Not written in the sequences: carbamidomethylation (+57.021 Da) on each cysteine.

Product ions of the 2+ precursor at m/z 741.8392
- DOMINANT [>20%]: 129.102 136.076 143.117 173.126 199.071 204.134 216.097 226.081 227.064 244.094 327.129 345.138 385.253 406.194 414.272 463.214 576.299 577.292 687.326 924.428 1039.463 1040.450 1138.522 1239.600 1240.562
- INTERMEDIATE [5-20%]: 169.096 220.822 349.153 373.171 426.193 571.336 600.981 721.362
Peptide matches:
1) NETVDGYQLGSDGK | high
PTMs: none | Explained intensity: 75% | Bond coverage: 8 of 13 | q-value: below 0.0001 | Taxon: Streptococcus pneumoniae | Order not fixed by the main ion series: N1-E2, G6-Q8, S11-D12, G13-K14
Peak assignments: 463.214 (y5), 244.094 (b2), 327.129 (b3-18), 1039.463 (y10), 216.097 (a2), 576.299 (y6), 226.081 (b2-18), 924.428 (y9), 204.134 (y2), 345.138 (b3), 1138.522 (y11), 227.064 (b2-17), 136.076 (imm Y), 406.194 (y4), 687.326 (y7-17), 1239.600 (y12), 129.102 (y1-18), 349.153 (int GYQ), 426.193 (b4-18), 373.171 (int TVDG)

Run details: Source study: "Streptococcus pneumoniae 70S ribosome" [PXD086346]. This sample is of Streptococcus pneumoniae TIGR4 origin. Experimental condition: strain: TIGR4; material: purified 70S ribosome; genotype: wild type; extract: in-gel trypsin digest, three gel slices. Protein cleavage by trypsin. Measured on Q Exactive HF.